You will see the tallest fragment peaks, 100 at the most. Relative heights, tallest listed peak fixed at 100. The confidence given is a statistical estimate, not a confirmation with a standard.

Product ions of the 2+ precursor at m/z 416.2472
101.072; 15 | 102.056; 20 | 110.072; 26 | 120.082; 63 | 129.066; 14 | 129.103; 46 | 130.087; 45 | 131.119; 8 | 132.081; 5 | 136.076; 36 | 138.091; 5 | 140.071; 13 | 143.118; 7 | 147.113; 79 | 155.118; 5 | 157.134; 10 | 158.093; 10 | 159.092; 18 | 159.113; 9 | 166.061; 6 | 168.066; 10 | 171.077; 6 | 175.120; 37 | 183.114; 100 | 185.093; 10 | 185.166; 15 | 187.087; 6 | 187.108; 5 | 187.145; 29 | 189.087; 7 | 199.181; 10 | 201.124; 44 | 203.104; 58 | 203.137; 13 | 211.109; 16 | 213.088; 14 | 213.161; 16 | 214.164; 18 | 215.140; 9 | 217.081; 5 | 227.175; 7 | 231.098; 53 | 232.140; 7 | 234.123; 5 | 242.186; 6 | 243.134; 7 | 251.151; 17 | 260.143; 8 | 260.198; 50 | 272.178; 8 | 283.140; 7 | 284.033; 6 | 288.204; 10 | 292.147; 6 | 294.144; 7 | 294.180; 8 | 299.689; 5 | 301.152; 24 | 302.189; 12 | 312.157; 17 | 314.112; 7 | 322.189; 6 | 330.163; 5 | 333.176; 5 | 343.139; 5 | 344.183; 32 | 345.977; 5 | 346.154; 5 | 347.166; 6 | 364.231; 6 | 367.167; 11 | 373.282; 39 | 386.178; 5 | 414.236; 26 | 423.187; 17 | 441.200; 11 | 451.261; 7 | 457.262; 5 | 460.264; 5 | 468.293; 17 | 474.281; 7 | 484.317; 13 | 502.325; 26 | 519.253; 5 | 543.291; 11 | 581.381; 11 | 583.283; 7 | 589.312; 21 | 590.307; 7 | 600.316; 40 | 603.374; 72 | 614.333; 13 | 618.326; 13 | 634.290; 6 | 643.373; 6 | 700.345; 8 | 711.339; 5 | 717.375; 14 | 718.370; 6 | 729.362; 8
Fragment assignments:
- 147.113: y1+
- 603.374: y5+
- 260.198: y2+
- 129.103: y1-H2O+
- 130.087: y1-NH3+
- 201.124: a2+
- 373.282: y3+
- 344.183: internal-TEL
- 502.325: y4+
- 102.056: a1+
- 312.157: b3-H2O+
- 211.109: b2-H2O+
- 484.317: y4-H2O+
- 302.189: y5++
- 441.200: b4-H2O+
- 242.186: y2-H2O+
- 330.163: b3+
Match: EVTELIK
Probability: 0.95
Chemical formula: C37H66N8O13 | Calculated mass: 830.4749 Da | Mass error: +5.9 ppm | Explained intensity: 32% | Cleavages seen: 5 of 6 | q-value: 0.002 | Source protein: Transcription initiation factor IIA subunit 2 (GTF2A2, P52657) | Precursor neutral mass: 830.480 Da | Order taken from the database: E1-V2

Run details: Material from Homo sapiens was analysed. Digestion: trypsin. Setup: Q Exactive HF, HCD.